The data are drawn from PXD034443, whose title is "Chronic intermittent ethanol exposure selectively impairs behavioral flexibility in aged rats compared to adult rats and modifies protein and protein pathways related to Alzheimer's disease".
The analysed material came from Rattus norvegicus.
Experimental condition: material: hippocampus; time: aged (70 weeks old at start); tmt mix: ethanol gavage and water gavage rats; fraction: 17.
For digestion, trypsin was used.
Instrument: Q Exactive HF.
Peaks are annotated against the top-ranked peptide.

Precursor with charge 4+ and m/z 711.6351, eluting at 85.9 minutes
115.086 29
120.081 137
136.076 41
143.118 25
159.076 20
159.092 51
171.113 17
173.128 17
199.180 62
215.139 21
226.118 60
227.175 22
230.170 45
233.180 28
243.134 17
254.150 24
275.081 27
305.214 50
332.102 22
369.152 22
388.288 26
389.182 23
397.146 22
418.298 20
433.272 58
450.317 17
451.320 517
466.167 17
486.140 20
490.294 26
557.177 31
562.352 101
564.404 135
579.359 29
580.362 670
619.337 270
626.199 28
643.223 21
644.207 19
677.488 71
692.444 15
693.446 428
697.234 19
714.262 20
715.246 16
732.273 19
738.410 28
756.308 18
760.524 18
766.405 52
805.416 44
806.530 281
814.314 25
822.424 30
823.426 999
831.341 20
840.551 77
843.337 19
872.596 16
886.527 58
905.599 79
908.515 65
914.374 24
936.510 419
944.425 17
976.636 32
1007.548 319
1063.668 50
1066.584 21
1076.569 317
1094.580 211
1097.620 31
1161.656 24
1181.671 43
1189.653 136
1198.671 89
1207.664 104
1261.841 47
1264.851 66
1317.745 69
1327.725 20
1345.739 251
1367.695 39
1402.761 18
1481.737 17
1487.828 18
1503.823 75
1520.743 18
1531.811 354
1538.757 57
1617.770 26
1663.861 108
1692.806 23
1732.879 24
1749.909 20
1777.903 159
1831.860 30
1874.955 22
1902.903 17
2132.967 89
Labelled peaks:
120.08 → imm F
143.12 → int GL-CO
159.08 → int AS
171.11 → int GL
199.18 → int LI-CO
215.14 → int IE-CO
227.18 → int LI
243.13 → int IE
275.08 → int C[Carbamidomethyl]N
305.21 → tag ion
332.10 → int C[Carbamidomethyl]NG
433.27 → b1
451.32 → y1
490.29 → b2
562.35 → y2-H2O
580.36 → y2
619.34 → b3
693.45 → y3
738.41 → a4
766.41 → b4
805.42 → b5-H2O
806.53 → y4
823.43 → b5
905.60 → y5
908.52 → a6
936.51 → b6
976.64 → y6
1007.55 → b7
1063.67 → y7
1066.58 → a8
1076.57 → b8-H2O
1094.58 → b8
1189.65 → b9-H2O
1207.66 → b9
1367.70 → b10
1481.74 → b11
1520.74 → b12-H2O
1538.76 → b12
1692.81 → b15-NH3
Putative peptide: [TMTpro]-QGEFGLASIC[Carbamidomethyl]NGGGGASAVLIEK[TMTpro] (0.99)
Mods: a TMTpro tag on the N-terminus, carbamidomethylation on C10 and a TMTpro tag on K23
Intensity explained: 67%
Cleavages seen: 19 of 22
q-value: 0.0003
Protein match: Acetyl-CoA acetyltransferase, mitochondrial (Acat1, P17764)
Protein's organism: Rattus norvegicus
Observed mass: 2842.511 Da
Residues whose order the peaks leave open: G13-A16